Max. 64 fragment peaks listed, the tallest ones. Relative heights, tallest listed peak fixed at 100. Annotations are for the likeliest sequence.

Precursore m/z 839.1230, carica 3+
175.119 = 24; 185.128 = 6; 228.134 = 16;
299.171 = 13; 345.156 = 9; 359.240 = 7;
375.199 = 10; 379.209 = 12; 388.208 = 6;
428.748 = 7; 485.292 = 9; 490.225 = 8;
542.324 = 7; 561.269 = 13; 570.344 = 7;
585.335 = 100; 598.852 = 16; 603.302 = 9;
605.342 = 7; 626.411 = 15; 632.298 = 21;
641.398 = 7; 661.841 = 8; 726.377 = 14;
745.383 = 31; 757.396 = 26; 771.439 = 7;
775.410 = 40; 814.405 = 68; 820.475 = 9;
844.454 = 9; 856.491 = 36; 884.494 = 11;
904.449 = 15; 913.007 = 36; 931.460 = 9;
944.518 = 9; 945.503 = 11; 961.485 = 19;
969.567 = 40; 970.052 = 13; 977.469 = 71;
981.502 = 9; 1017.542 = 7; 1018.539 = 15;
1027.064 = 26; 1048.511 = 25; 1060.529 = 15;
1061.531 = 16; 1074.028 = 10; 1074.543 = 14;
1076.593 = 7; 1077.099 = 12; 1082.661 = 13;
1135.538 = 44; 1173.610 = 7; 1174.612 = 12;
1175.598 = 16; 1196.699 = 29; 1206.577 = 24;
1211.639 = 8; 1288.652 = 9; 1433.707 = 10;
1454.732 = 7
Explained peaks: [(175.119, "y1"), (359.240, "y3"), (585.335, "y5"), (814.405, "y8"), (977.469, "y9"), (1048.511, "y10"), (1135.538, "y11"), (1206.577, "y12"), (1433.707, "y15"), (379.209, "b9^2"), (856.491, "b10"), (428.748, "b10^2"), (969.567, "b11"), (485.292, "b11^2"), (1082.661, "b12"), (570.344, "b13^2"), (1196.699, "b14"), (598.852, "b14^2"), (185.128, "internal LA"), (228.134, "internal VGA"), (299.171, "internal GGLA")]
Suggested sequence: KTGAATVGAVILGGLASAYGGDPEAIR
Assignment confidence: firm
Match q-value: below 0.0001
Source protein: Peptidase M48, Ste24p (Pden_2172, A1B420)
Protein positions: 160-186
Order not fixed by the main ion series: K1-A9, G20-D22, P23-E24, A25-I26

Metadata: The sample originates from Paracoccus denitrificans SD1. Sample details: material: cells. Digest: trypsin. Recorded with HCD fragmentation (instrument: Orbitrap Exploris 480).